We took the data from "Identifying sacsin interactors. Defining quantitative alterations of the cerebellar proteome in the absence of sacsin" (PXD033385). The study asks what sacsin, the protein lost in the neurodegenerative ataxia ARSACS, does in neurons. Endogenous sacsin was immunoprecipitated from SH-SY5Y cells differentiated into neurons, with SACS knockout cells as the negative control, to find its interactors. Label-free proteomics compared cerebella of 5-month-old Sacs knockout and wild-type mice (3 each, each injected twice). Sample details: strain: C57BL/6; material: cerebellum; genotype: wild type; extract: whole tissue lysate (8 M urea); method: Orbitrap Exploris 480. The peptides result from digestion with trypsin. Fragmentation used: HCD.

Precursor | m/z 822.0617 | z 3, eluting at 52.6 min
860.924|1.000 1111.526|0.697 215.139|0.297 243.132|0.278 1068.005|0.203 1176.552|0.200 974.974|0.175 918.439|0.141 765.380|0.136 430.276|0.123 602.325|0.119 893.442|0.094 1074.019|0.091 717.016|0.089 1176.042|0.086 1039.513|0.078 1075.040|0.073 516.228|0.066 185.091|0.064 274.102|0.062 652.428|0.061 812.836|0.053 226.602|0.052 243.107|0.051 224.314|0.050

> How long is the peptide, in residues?
23 residues.

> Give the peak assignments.
y4	430.276
y6	602.325
y7	765.380
y8	893.442
y16^2	860.924
y17^2	918.439
y18^2	974.974
y19^2	1039.513
y20^2	1068.005
y21^2	1111.526
y22^2	1176.042
b2	243.132
b5	516.228
a2	215.139
int. ESG	274.102
y22^2 iso1	1176.552

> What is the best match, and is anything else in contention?
IESGELDPERMGSGIQYGDAALR (confidence 99%)

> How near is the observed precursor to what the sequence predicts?
By calculation the m/z is 822.0639, which means an error of -2.7 ppm.